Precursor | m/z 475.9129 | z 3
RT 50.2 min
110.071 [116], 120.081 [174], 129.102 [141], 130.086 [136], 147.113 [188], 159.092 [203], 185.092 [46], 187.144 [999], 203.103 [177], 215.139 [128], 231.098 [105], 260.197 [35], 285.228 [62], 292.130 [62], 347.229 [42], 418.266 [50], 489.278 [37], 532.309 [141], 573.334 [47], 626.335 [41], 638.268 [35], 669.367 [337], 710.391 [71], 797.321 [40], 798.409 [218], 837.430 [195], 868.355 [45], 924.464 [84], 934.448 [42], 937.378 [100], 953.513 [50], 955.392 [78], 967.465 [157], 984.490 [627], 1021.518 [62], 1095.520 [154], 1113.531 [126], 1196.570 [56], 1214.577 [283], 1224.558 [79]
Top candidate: SGFIPSPNHSGGLR
Posterior probability: 0.90
PTMs: none; Calculated mass: 1424.7161 Da; Cleavages seen: 6 of 13; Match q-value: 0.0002; Peptide ends: one end was not made by the enzyme
Interpreted peaks:
110.071 [116] [Imm-H], 120.081 [174] [Imm-F], 129.102 [141] [none], 130.086 [136] [none], 147.113 [188] [none], 159.092 [203] [none], 185.092 [46] [none], 187.144 [999] [none], 203.103 [177] [none], 215.139 [128] [none], 231.098 [105] [none], 260.197 [35] [none], 285.228 [62] [none], 292.130 [62] [b3], 347.229 [42] [none], 418.266 [50] [none], 489.278 [37] [y5], 532.309 [141] [none], 573.334 [47] [none], 626.335 [41] [y6], 638.268 [35] [none], 669.367 [337] [none], 710.391 [71] [none], 797.321 [40] [none], 798.409 [218] [none], 837.430 [195] [y8], 868.355 [45] [none], 924.464 [84] [y9], 934.448 [42] [none], 937.378 [100] [none], 953.513 [50] [none], 955.392 [78] [none], 967.465 [157] [none], 984.490 [627] [none], 1021.518 [62] [y10], 1095.520 [154] [none], 1113.531 [126] [none], 1196.570 [56] [none], 1214.577 [283] [none], 1224.558 [79] [none]

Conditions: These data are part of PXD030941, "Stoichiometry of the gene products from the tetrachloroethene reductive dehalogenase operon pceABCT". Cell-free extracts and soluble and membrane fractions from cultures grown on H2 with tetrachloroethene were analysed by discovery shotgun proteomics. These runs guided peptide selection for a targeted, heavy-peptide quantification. Peptides were produced with trypsin as the protease. These spectra were measured on Orbitrap Exploris 480.